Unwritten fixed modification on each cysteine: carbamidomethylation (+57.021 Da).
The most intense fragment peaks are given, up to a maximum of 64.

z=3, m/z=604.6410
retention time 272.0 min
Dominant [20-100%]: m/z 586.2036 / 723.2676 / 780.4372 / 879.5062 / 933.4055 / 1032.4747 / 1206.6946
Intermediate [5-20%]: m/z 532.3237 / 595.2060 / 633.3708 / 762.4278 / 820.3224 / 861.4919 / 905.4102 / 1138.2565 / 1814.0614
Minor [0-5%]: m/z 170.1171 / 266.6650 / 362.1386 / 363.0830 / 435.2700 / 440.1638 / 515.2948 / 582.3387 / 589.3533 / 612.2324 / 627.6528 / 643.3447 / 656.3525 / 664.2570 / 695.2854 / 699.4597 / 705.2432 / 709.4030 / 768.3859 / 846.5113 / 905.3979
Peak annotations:
ion	m/z
y4(2+)	266.6650
b7(2+)	362.1386
y3	435.2700
y4-17	515.2948
y4	532.3237
b6	595.2060
y5	633.3708
b7	723.2676
y6-18	762.4278
y6	780.4372
b8	820.3224
y7-18	861.4919
y7	879.5062
a9	905.4102
b9	933.4055
b10	1032.4747
Rank 1: [Gln->pyro-Glu]-QGDSSHQPIVFTPFLR
ID confidence: very high
Modifications: cyclisation to pyroglutamate on the N-terminus | Error: +0.5 ppm | Matched intensity: 66% | Backbone bonds with an ion: 8 of 15 | From protein: Phosphatidic acid phosphatase type 2/haloperoxidase domain-containing protein (LOC112274722, A0A2K1INK8) | Organism: Physcomitrium patens | Neutral mass: 1810.901 Da

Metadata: The specimen is from Physcomitrium patens. The digesting enzyme was trypsin. Instrument | LTQ Orbitrap Velos.